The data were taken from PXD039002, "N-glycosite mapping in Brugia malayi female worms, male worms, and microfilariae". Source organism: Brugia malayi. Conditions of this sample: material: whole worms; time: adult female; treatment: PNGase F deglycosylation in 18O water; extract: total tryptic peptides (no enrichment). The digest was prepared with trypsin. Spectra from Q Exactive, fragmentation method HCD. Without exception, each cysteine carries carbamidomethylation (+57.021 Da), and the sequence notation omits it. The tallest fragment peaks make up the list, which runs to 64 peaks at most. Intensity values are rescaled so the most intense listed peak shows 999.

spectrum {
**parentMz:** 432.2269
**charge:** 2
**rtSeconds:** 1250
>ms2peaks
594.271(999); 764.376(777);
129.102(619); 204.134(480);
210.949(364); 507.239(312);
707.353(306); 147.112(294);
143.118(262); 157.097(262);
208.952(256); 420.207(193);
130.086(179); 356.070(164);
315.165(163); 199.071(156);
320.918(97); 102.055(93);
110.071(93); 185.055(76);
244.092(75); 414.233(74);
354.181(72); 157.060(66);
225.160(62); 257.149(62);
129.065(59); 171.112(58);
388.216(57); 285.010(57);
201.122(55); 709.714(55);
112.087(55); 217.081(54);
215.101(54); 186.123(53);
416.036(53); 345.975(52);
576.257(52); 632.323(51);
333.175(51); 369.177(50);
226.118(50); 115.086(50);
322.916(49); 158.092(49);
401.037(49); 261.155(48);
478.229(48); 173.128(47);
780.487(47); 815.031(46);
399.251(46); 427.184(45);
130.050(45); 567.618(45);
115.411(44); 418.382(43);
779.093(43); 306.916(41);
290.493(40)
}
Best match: VGISSSEGK (confidence 0.99)
Mods: none | Formula: C35H62N10O15 | Calculated monoisotopic mass: 862.4396 Da | Mass error: -0.4 ppm | Bond coverage: 8 of 8 | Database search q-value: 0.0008 | Observed mass: 862.439 Da | Peptide ends: one end was not made by the enzyme
Explained peaks: Imm-E = 102.055, a2 = 129.102, y1-NH3 = 130.086, GI-CO internal = 143.118, y1 = 147.112, b2 = 157.097, GI internal = 171.112, IS-CO internal = 173.128, y2-H2O = 186.123, SE-H2O internal = 199.071, IS internal = 201.122, y2 = 204.134, SE internal = 217.081, y3-H2O = 315.165, y3 = 333.175, y7 2+ = 354.181, y4 = 420.207, y5 = 507.239, y6-H2O = 576.257, y6 = 594.271, y7 = 707.353, y8 = 764.376